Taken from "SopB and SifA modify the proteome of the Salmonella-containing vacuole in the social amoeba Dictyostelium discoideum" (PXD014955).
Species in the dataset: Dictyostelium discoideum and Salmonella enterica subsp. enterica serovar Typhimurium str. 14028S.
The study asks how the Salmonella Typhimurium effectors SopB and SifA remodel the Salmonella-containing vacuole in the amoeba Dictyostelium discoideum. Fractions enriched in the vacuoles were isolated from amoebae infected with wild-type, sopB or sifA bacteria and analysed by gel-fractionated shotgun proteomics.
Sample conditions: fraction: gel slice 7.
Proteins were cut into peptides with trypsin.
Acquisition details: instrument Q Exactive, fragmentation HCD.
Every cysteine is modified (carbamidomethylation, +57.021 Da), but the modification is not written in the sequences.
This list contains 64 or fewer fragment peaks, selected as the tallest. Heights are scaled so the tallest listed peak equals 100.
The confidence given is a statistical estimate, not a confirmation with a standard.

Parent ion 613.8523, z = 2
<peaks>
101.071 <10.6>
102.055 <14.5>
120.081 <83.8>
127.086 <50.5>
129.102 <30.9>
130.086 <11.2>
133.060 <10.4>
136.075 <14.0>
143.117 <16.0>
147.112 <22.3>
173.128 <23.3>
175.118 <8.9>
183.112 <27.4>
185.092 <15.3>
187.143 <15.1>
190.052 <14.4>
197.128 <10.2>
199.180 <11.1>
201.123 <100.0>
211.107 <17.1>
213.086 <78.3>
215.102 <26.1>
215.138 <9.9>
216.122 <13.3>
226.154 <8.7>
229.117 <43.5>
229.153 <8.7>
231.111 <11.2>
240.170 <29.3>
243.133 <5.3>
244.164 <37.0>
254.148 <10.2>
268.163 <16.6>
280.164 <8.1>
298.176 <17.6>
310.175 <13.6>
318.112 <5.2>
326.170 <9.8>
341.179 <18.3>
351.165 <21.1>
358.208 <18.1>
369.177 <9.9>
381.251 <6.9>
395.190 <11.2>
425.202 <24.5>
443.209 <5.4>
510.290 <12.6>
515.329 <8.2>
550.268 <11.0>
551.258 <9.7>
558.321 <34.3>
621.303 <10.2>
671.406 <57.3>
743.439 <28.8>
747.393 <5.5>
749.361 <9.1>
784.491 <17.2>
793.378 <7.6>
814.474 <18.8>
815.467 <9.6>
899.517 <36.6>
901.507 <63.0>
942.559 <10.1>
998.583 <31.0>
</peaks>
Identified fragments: [(102.055, "a1"), (129.102, "y1-H2O"), (130.086, "y1-NH3"), (147.112, "y1"), (201.123, "a2"), (211.107, "b2-H2O"), (226.154, "y2-H2O"), (229.117, "b2"), (244.164, "y2"), (310.175, "b3-H2O"), (341.179, "y3-NH3"), (358.208, "y3"), (425.202, "b4-H2O"), (443.209, "b4"), (558.321, "y5"), (671.406, "y6"), (784.491, "y7"), (899.517, "y8"), (998.583, "y9")]
Candidates:
1) EVVDILSLNPK (99%)
Formula: C55H95N13O18; Calculated monoisotopic mass: 1225.6918 Da; Precursor mass error: -1.4 ppm; Explained intensity: 40%; From protein: Transmembrane protein (DDB_G0289707, Q54H47); Protein positions: 219-229; Species: Dictyostelium discoideum; Order taken from the database: E1-V2, S7-L8